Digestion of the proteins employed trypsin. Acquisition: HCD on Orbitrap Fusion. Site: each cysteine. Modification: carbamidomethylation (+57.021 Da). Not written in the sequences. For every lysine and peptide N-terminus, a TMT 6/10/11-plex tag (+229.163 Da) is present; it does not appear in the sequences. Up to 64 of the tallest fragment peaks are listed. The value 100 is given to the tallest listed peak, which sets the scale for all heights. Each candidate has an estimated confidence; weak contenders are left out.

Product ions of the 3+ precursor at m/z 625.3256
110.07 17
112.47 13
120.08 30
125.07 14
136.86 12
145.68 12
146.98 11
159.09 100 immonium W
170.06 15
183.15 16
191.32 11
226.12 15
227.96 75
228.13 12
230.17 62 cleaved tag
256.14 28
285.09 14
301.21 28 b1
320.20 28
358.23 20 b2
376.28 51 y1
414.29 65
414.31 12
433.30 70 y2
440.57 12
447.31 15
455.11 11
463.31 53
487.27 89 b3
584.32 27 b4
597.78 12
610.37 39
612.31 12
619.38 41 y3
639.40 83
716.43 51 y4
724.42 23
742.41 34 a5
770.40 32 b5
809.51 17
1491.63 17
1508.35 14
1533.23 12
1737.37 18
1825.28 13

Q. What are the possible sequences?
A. AGEPWWDSPWGK
Probability: 0.99

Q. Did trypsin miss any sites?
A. Missed sites: 0.

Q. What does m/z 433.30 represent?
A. The signal at m/z 433.30 corresponds to y2, namely the last 2 residues (GK), charge 1+.